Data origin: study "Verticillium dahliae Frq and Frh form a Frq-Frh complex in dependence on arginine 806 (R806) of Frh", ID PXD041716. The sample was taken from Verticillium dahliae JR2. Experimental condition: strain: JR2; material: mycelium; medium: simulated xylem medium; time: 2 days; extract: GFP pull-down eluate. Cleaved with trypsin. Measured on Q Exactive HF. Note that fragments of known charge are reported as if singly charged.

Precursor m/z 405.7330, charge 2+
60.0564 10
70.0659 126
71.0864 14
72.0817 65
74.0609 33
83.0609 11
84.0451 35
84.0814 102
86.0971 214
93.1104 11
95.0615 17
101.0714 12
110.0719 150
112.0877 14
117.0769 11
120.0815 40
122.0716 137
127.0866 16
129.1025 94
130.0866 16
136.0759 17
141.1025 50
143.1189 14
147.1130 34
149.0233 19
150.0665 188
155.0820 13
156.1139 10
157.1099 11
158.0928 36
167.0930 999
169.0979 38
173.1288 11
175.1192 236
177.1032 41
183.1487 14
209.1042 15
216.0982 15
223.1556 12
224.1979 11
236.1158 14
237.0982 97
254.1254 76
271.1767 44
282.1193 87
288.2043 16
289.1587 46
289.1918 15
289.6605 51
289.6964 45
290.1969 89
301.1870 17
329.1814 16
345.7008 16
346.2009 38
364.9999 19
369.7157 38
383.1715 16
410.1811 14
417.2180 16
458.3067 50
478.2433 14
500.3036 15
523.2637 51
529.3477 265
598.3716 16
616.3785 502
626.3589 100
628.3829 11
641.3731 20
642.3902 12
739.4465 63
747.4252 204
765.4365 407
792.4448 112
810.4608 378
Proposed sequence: (+57.02)-HSAGLIR
Reliability: weak
Alternatives: H(+57.02)SAGLIR - weak
Source protein: Uncharacterized protein (BJF96_g1462, A0A2J8CEZ0) | Position in protein: 26-32 | Precursor neutral mass: 809.451 Da
Explained peaks, taking the likeliest candidate: 175.1192 [y1 +R]; 288.2043 [y2 +I]; 458.3067 [y4 +GL]; 529.3477 [y5 +A]; 616.3785 [y6 +S]; 282.1193 [b2 +(+57.02)-HS]; 410.1811 [b4 +AG]; 523.2637 [b5 +L]; 157.1099 [y1-18]; 158.0928 [y1-17]; 271.1767 [y2-17]; 598.3716 [y6-18]; 167.0930 [a1]; 254.1254 [a2]; 810.4608 [prec]; 216.0982 [internal-SAG]; 329.1814 [internal-SAGL]; 86.0971 [immonium L/I]; 110.0719 [immonium H]; 112.0877 [immonium R-17]